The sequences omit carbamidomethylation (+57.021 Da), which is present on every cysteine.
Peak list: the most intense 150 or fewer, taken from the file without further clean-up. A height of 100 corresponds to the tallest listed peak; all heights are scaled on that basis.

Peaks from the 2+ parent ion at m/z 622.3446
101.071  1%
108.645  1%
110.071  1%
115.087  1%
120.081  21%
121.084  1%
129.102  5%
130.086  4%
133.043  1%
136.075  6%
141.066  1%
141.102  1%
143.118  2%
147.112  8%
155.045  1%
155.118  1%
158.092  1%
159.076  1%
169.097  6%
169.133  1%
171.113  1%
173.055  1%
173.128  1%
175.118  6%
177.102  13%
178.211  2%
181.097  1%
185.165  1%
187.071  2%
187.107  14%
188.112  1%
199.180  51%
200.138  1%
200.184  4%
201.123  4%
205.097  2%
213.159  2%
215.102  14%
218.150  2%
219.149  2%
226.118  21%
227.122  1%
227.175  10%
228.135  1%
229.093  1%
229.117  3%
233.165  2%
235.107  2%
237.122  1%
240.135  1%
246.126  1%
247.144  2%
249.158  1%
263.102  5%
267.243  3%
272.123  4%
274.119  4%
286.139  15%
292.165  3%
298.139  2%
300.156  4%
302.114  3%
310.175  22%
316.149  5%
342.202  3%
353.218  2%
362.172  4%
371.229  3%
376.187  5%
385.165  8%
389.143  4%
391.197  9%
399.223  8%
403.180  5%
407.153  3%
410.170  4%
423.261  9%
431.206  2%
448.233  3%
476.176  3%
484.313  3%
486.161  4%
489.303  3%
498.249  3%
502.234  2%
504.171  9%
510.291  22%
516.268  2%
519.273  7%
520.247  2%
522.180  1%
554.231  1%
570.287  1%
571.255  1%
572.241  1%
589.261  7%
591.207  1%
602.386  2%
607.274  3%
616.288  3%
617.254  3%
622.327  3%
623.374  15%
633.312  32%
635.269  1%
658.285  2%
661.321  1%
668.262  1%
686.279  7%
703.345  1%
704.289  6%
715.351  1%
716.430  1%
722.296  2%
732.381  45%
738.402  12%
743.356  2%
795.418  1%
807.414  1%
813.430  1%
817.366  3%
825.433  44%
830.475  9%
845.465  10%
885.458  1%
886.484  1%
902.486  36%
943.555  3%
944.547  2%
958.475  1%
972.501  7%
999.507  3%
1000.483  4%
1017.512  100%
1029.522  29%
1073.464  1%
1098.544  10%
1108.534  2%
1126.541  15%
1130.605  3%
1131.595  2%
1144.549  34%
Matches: {"LIDGLVNACIR": "99%"}
Modifications: only the fixed ones
Calculated monoisotopic mass: 1242.6754 Da
Precursor mass error: -0.6 ppm
Backbone bonds with an ion: 9 of 10
Measured neutral mass: 1242.675 Da
Peak labels:
175.118	y1
448.233	y3
519.273	y4
633.312	y5
732.381	y6
845.465	y7
902.486	y8
1017.512	y9
1130.605	y10
227.175	b2
342.202	b3
399.223	b4
158.092	y1-NH3
431.206	y3-NH3
616.288	y5-NH3
715.351	y6-NH3
885.458	y8-NH3
999.507	y9-H2O
1000.483	y9-NH3
199.180	a2
371.229	a4
286.139	internal-IDG
133.043	immonium C(cam)
200.184	a2+i

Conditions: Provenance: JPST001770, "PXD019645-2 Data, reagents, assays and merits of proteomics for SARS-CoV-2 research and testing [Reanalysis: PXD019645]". Digestion of the proteins employed trypsin. For these measurements the instrument was Orbitrap Fusion Lumos.